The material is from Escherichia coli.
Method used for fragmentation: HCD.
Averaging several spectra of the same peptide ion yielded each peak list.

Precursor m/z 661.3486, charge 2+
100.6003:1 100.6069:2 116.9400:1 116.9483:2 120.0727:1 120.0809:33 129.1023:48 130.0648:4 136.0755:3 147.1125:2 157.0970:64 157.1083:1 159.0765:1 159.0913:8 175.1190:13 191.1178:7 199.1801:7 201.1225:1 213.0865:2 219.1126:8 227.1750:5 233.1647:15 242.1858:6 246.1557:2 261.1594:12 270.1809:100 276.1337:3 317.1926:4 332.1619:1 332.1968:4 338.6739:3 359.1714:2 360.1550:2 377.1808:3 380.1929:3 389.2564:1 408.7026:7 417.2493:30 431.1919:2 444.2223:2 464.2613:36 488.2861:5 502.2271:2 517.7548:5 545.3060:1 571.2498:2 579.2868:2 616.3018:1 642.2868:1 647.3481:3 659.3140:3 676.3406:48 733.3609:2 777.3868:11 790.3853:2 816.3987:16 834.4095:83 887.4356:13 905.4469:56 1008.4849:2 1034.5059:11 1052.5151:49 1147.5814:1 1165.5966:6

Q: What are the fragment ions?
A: 120.0809 -> imm F, 129.1023 -> a1+, 157.0970 -> b1+, 157.1083 -> y1-H2O+, 159.0765 -> GT internal, 175.1190 -> y1+, 191.1178 -> FA-CO internal, 213.0865 -> PD internal, 219.1126 -> FA internal, 233.1647 -> IF-CO internal, 242.1858 -> a2+, 246.1557 -> y2+, 261.1594 -> IF internal, 270.1809 -> b2+, 276.1337 -> FAG internal, 317.1926 -> y3+, 332.1968 -> IFA internal, 338.6739 -> y6++, 360.1550 -> PDF internal, 377.1808 -> FAGT internal, 380.1929 -> y7-H2O++, 389.2564 -> a3+, 408.7026 -> y8-H2O++, 417.2493 -> b3+, 431.1919 -> PDFA internal, 444.2223 -> y9-H2O++, 464.2613 -> y4+, 488.2861 -> b4+, 502.2271 -> PDFAA internal, 517.7548 -> y10-H2O++, 545.3060 -> b5+, 579.2868 -> y5+, 659.3140 -> y6-NH3+, 676.3406 -> y6+, 777.3868 -> y7+, 816.3987 -> y8-H2O+, 834.4095 -> y8+, 887.4356 -> y9-H2O+, 905.4469 -> y9+, 1034.5059 -> y10-H2O+, 1052.5151 -> y10+, 1147.5814 -> b11+, 1165.5966 -> y11+

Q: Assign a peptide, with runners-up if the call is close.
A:
* (+43.01)-IIFAGTPDFAAR | 99%

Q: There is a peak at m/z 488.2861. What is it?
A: The ion b4+ accounts for m/z 488.2861: the first 4 residues (IIFA), charge 1+.

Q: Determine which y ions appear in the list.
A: y1, y2, y3, y4, y5, y6, y7, y8, y9, y10 and y11.

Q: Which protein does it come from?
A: Methionyl-tRNA formyltransferase (fmt, P23882), residues 7 to 18.